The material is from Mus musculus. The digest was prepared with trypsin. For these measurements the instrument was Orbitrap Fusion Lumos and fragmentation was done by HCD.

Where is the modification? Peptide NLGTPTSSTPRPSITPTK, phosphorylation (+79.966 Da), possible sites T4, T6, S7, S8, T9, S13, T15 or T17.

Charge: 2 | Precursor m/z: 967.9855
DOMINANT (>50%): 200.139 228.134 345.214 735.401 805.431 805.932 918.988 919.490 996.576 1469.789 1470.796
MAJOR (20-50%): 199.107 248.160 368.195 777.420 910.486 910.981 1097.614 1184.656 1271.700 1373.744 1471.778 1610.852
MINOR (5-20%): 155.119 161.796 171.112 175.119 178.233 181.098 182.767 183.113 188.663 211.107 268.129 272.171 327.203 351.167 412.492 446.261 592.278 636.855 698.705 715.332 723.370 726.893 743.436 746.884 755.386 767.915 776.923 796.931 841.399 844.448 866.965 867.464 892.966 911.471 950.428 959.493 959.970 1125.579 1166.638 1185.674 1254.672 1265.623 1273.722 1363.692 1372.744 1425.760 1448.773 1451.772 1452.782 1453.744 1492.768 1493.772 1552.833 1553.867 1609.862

Modification site T4, peptide NLGT[+79.9663]PTSSTPRPSITPTK. There is a fit between y14++ at 735.401, y13 at 1372.744 and y14 at 1469.789 and T4, and none between y14++ at 735.401, y13 at 1372.744 and y14 at 1469.789 and T6. Ion evidence (y14++ at 735.401, y12 at 1271.700 and y14 at 1469.789) fits T4, not S7. The site that agrees with y14++ at 735.401, y12 at 1271.700 and y14 at 1469.789 is T4 and not S8.

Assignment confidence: 0.99
What each peak is: 171.112 = internal LG; 181.098 = internal PT-H2O; 199.107 = internal PT; 200.139 = a2; 211.107 = b2-NH3; 228.134 = b2; 248.160 = y2; 268.129 = b3-NH3; 327.203 = y3-H2O; 345.214 = y3; 368.195 = b4-H3PO4; 446.261 = y4; 726.893 = y14-NH3++; 735.401 = y14++; 743.436 = y7; 746.884 = b15-H3PO4++; 776.923 = y15-H3PO4++; 777.420 = y15-H3PO4++ isotope; 805.431 = y16-H3PO4++; 805.932 = y16-H3PO4++ isotope; 841.399 = b9-H3PO4; 918.988 = p-H3PO4++; 919.490 = p-H3PO4++ isotope; 996.576 = y9; 1097.614 = y10; 1166.638 = y11-H2O; 1184.656 = y11; 1254.672 = y12-NH3; 1271.700 = y12; 1372.744 = y13; 1373.744 = y13 isotope; 1451.772 = y14-H2O; 1452.782 = y14-NH3; 1469.789 = y14; 1470.796 = y14 isotope; 1492.768 = b15-H3PO4; 1493.772 = b15-H3PO4 isotope; 1552.833 = y15-H3PO4; 1609.862 = y16-H3PO4; 1610.852 = y16-H3PO4 isotope